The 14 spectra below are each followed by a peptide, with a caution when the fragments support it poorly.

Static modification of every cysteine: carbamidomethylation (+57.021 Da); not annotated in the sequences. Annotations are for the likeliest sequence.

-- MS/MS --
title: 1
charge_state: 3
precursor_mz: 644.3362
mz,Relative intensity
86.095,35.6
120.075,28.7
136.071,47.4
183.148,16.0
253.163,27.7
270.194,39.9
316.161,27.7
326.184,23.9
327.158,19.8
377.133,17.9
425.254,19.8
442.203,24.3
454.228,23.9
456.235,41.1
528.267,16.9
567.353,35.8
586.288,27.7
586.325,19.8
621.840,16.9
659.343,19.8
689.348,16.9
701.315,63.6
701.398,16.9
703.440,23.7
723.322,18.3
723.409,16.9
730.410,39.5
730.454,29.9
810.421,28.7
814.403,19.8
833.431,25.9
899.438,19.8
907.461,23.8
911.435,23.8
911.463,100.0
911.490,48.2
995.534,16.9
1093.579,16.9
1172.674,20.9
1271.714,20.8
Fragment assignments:
911.46 y7
701.32 y5
456.24 y7^2+
86.10 imm(L/I)
586.29 y4
907.46 b8
814.40 y6
Peptide: YGPIVDVYIPLDFYTR
Confidence in the match: fairly high

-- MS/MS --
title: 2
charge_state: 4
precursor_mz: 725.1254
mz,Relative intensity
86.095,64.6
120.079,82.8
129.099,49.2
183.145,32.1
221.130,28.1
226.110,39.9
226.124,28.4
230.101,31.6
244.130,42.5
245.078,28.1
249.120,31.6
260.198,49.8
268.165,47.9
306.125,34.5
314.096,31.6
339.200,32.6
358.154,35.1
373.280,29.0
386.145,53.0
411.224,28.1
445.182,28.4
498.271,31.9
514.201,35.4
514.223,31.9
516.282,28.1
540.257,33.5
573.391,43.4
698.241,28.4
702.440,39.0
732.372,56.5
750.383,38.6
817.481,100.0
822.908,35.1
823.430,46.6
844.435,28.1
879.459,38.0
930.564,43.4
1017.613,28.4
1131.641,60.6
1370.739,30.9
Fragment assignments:
817.48 y7
120.08 imm(F)
86.10 imm(L/I)
1131.64 y10
260.20 y2
268.17 internal PLG
573.39 y5
930.56 y8
244.13 b3
702.44 y6
822.91 y14^2+
339.20 b4-18
1370.74 y12-17
373.28 y3
245.08 internal DE
516.28 internal PLGFT
Peptide: GVSLPLGFTFSFPCQQNSLDESILLK
Confidence in the match: fairly high

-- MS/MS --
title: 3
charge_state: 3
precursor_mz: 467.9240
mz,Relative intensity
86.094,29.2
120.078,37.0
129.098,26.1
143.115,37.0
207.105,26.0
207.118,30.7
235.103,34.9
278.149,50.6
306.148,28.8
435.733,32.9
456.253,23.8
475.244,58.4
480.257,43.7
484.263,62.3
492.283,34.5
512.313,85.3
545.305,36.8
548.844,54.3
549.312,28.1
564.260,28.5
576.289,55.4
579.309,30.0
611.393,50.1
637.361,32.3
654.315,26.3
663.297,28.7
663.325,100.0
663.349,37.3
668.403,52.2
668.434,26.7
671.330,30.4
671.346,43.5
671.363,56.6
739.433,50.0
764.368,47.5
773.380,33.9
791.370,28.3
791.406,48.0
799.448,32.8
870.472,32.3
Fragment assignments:
663.33 y5
512.31 b4
475.24 y3
576.29 y4
668.40 b6
611.39 b5
739.43 b7
773.38 y7-18
86.09 imm(L/I)
791.37 y7
Peptide: LREIVGASTNWR
Confidence in the match: high

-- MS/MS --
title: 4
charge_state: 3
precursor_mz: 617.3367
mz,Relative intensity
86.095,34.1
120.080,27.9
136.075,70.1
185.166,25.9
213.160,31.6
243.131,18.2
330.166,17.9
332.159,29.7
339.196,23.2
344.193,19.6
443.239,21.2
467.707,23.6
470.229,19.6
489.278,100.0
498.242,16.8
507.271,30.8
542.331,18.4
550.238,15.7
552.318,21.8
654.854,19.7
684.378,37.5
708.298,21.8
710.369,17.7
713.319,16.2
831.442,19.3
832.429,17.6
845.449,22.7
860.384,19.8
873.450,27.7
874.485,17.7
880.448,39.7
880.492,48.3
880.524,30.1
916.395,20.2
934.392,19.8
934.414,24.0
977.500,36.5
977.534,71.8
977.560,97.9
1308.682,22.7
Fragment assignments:
489.28 y8^2+
977.53 y8
136.08 imm(Y)
880.49 y7
684.38 y5
86.10 imm(L/I)
213.16 b2
332.16 internal PAY
120.08 imm(F)
185.17 a2
1308.68 y11
654.85 y11^2+
330.17 internal SLE
710.37 y12-18^2+
Peptide: IVSLEPAYPPVFYLNK
Confidence in the match: fairly high

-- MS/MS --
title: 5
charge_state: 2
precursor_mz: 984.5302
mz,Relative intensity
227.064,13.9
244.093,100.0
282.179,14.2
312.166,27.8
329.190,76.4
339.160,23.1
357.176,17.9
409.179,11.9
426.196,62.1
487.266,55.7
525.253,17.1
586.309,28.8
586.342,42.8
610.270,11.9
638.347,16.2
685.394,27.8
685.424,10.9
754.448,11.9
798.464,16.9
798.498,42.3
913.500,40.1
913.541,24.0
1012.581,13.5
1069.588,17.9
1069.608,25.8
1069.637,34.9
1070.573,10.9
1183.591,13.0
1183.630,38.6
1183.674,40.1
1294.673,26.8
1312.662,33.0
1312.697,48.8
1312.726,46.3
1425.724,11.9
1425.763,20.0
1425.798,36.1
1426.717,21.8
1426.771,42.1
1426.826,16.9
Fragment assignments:
244.09 b2
329.19 y3
426.20 b4-18
487.27 y5
1312.70 y13
586.34 y6
798.50 y8
913.50 y9
1183.63 y12
312.17 y3-17
685.39 y7
1294.67 y13-18
1069.61 y11
339.16 b3-18
1425.76 y14
357.18 b3
638.35 b6-18
227.06 b2-17
1012.58 y10
Peptide: DQLSVLENGVDIVVGTPGR
Confidence in the match: high

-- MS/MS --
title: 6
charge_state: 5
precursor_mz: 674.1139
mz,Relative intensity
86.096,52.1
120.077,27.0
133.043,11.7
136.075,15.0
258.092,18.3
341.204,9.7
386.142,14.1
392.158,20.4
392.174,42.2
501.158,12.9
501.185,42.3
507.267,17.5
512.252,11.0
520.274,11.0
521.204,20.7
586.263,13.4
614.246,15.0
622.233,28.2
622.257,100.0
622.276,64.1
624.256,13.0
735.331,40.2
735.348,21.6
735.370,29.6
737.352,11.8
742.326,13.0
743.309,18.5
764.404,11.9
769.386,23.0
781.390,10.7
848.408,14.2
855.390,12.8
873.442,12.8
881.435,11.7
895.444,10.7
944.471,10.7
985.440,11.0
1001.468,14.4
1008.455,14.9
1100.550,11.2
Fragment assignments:
622.26 y5
86.10 imm(L/I)
392.17 y3
120.08 imm(F)
735.35 y6
521.20 y4
136.08 imm(Y)
1008.46 y8
848.41 y7
742.33 b7
855.39 b8
133.04 imm(C(cam))
Peptide: AGLPCQDLEFVQFHPTGIYGAGCLITEGCR
Confidence in the match: low

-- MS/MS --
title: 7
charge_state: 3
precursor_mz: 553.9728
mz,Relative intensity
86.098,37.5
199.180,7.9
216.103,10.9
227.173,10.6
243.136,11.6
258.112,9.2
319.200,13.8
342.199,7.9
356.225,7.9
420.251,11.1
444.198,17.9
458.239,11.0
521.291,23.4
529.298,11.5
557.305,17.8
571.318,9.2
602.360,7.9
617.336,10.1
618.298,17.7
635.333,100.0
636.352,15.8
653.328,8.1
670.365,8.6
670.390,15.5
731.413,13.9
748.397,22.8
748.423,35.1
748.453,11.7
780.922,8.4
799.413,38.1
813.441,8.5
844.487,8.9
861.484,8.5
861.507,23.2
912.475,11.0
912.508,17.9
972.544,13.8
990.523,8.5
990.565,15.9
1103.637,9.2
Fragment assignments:
635.33 y6
799.41 b7
86.10 imm(L/I)
748.42 y7
521.29 y5
861.51 y8
912.51 b8
618.30 y6-17
990.57 y9
319.20 y3
972.54 y9-18
243.14 internal EI
420.25 y4
617.34 y6-18
258.11 internal QE
1103.64 y10
844.49 y8-17
670.37 b6
780.92 y14^2+
Peptide: VSQEILELLNTTTAK
Confidence in the match: high

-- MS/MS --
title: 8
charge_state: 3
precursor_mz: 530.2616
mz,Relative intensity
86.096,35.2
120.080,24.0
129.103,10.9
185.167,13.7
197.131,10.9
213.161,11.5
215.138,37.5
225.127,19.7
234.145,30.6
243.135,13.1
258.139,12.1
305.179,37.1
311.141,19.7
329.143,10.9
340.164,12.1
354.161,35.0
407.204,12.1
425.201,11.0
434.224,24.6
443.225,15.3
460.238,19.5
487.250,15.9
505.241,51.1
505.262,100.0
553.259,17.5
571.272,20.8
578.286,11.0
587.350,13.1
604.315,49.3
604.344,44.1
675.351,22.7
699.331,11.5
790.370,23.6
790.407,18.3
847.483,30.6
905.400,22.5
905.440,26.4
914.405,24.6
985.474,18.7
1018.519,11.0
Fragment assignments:
505.26 y5
215.14 a2
305.18 y3
86.10 imm(L/I)
354.16 b3-18
234.15 y2
914.41 b8
434.22 y4
571.27 b5
225.13 b2-18
790.41 y8
553.26 b5-18
487.25 y5-18
243.14 b2
425.20 b4-18
1018.52 y10
129.10 y1-18
329.14 internal EAQ
Peptide: ELEAQLDDAVAEASK
Confidence in the match: high

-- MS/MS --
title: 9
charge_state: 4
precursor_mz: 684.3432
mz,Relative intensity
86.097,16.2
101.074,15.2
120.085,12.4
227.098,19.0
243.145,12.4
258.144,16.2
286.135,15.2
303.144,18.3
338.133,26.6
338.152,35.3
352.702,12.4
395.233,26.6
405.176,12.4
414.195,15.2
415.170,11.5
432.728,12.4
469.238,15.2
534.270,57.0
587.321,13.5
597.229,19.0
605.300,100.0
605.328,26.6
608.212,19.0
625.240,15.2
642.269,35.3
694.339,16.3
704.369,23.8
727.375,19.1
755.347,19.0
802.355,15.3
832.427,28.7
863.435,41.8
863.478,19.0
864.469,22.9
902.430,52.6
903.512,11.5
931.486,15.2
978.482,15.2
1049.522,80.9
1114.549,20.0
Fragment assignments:
605.30 b6
1049.52 y9
534.27 b5
902.43 y16^2+
863.44 y7
642.27 internal PGMQNN
338.15 b3
832.43 b8
395.23 y3
704.37 b7
86.10 imm(L/I)
414.20 internal NIAD
931.49 b9
978.48 y8
Peptide: [Acetyl]-AHSPVAVQVPGMQNNIADPEELFTK
Confidence in the match: fairly high

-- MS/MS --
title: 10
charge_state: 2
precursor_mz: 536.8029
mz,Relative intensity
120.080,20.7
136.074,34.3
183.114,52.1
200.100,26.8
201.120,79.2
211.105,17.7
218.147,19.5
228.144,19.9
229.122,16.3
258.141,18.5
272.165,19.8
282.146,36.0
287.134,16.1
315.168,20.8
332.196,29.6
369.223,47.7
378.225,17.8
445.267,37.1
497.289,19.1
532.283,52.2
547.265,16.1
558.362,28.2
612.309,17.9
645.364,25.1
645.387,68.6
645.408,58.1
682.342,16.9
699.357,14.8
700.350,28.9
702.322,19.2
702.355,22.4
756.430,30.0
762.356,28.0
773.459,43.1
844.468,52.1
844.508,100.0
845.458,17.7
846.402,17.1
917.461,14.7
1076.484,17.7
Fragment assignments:
844.51 y8
201.12 a2
645.39 y6
773.46 y7
282.15 b3-18
756.43 y7-17
332.20 y3
558.36 y5
315.17 y3-17
272.17 a3
218.15 y2
378.23 y7-18^2+
211.11 b2-18
229.12 b2
287.13 internal AQS
Peptide: EVAQSLLNAK
Confidence in the match: high

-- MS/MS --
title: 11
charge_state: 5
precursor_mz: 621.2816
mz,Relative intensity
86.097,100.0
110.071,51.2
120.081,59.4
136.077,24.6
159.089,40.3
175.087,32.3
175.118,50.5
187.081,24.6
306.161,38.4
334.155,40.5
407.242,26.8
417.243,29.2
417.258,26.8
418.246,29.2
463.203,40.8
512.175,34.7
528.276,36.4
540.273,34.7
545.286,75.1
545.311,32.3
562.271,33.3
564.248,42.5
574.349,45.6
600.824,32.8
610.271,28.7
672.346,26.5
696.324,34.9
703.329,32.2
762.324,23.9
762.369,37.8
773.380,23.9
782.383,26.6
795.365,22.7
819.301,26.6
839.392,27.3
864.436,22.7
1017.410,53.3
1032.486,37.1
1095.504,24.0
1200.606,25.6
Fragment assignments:
86.10 imm(L/I)
120.08 imm(F)
110.07 imm(H)
175.12 y1
463.20 b3
334.16 b2
159.09 imm(W)
306.16 a2
762.37 b6
1032.49 y9
528.28 y4-17
562.27 b4
545.31 y4
417.24 y3
136.08 imm(Y)
Peptide: FWEVISDEHGIDPTGSYHGDSDLQLER
Confidence in the match: fairly high

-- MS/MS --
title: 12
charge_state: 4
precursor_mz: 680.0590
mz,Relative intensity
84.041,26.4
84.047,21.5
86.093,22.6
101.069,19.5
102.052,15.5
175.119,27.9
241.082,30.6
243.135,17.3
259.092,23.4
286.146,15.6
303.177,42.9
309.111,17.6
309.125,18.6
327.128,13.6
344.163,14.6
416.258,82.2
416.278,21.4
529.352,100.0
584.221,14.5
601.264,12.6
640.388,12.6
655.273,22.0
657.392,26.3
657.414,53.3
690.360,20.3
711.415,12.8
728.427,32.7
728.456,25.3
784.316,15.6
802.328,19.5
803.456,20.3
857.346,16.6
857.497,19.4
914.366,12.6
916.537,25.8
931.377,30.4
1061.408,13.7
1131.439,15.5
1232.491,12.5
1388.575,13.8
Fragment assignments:
529.35 y4
416.26 y3
657.41 y5
303.18 y2
728.43 y6
175.12 y1
655.27 b6-17
857.50 y7
857.35 b14-18^2+
784.32 b7-17
286.15 y2-17
344.16 b3
584.22 b5-17
327.13 b3-17
711.42 y6-17
601.26 b5
640.39 y5-17
Peptide: QSQQEAEEEEREEEEEAQIIQR
Confidence in the match: fairly high

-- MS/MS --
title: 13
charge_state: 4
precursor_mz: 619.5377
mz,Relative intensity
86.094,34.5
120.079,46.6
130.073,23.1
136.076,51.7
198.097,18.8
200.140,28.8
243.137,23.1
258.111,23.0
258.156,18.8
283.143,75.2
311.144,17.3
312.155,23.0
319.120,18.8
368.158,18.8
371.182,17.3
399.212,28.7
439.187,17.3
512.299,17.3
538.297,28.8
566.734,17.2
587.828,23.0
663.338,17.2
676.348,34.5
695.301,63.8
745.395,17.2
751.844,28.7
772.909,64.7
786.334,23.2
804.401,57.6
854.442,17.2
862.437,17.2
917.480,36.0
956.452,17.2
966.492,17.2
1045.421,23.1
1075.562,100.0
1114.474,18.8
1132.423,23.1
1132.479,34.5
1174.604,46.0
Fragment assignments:
695.30 y13^2+
86.09 imm(L/I)
1132.48 y10
200.14 a2
538.30 b5-18
751.84 y14^2+
786.33 y6
1045.42 y9
566.73 y10^2+
Peptide: NLNTLCWAIGSISGAMHEEDEK
Confidence in the match: low

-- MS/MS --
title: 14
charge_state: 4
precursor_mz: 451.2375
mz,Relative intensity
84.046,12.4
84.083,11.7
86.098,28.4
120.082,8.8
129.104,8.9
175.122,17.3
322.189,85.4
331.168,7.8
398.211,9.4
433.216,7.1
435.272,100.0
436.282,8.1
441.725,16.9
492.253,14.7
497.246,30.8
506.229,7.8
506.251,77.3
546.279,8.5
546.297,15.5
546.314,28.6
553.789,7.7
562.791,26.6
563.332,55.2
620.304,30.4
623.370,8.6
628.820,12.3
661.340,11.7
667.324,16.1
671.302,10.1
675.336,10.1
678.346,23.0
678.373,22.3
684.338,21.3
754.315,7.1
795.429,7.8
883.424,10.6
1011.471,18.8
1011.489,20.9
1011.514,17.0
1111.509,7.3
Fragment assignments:
435.27 y3
322.19 y2
506.25 b9^2+
563.33 y4
497.25 b9-18^2+
620.30 b11^2+
86.10 imm(L/I)
562.79 b10^2+
678.35 y5
684.34 b12^2+
1011.49 b9
175.12 y1
441.73 b8^2+
667.32 internal PLFHGD
546.30 y4-17
84.05 imm(E-18)
661.34 y5-17
675.34 b12-18^2+
398.21 b7^2+
120.08 imm(F)
623.37 b5
331.17 y5-17^2+
795.43 b7
553.79 b10-18^2+
433.22 b8-17^2+
Peptide: KPLFHGDSEIDQLFR
Confidence in the match: high

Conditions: Source species: Homo sapiens. Shotgun proteome profiling of a human induced pluripotent stem cell line using a long monolithic silica C18 column without prefractionation. Replicate injections were measured to build a protein database; no experimental comparison is designed. Protease for the digest: trypsin. Data were collected on TripleTOF 5600.